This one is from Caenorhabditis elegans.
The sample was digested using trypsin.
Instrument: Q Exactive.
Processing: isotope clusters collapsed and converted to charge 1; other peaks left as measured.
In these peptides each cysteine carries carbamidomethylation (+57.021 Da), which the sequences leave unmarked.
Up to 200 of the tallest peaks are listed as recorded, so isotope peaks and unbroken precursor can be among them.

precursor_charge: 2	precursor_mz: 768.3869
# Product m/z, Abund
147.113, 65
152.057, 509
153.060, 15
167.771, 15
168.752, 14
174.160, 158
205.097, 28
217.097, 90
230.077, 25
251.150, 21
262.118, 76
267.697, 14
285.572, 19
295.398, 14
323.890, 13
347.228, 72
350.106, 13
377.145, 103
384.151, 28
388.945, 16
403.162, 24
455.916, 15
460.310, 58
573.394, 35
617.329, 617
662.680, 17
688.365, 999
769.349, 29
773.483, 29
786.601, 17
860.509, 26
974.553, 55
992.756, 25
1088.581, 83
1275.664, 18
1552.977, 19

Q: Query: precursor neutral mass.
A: It comes to 1534.759 Da, via (m/z − 1.00728) × 2.

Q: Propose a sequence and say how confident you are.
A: FNDANNSAEILSLK, very high

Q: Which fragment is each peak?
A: 147.113: y1, 262.118: b2, 347.228: y3, 377.145: b3, 460.310: y4, 573.394: y5, 773.483: y7, 860.509: y8, 974.553: y9, 1088.581: y10

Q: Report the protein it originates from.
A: Kinesin-like protein klp-19 (klp-19, O45935), residues 371 to 384.

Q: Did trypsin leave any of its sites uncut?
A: None present.

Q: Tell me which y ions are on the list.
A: y1, y3, y4, y5, y7, y8, y9 and y10.